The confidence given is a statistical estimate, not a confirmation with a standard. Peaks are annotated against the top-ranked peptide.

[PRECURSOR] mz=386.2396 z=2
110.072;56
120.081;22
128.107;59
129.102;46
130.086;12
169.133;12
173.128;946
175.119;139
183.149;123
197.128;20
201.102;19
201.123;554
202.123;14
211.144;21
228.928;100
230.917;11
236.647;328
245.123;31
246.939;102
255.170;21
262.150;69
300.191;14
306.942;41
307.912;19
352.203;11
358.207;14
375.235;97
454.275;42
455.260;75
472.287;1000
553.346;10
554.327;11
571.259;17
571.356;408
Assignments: y1 +R = 175.12, y2 +S = 262.15, y3 +I = 375.24, y4 +P = 472.29, y4++ = 236.65, y5 +V = 571.36, b2 +SI = 201.12, b3 +V = 300.19, y2-NH3 = 245.12, y3-NH3 = 358.21, y4-H2O = 454.28, y4-NH3 = 455.26, y5-H2O = 553.35, y5-NH3 = 554.33, a2 = 173.13, int VP-CO = 169.13, int PI-CO = 183.15, int VP = 197.13, int PI = 211.14
Call: SIVPISR
Match confidence: 0.99
Modified residues: none
Elemental formula: C34H62N10O10
Theoretical neutral mass: 770.4650 Da
Precursor error: -0.5 ppm
Matched intensity: 88%
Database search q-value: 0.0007
Protein: Protein XRP2 (RP2, O75695)
Protein positions: 219-225
Organism: Homo sapiens
Neutral mass: 770.465 Da
Residues the ladder does not order: S1-I2

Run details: The sample material stems from Homo sapiens. Conditions of this sample: run type: fraction series; material: kidney cortex biopsy, pooled; fraction: gel slice 16. Enzyme: trypsin. The instrument used was Q Exactive HF.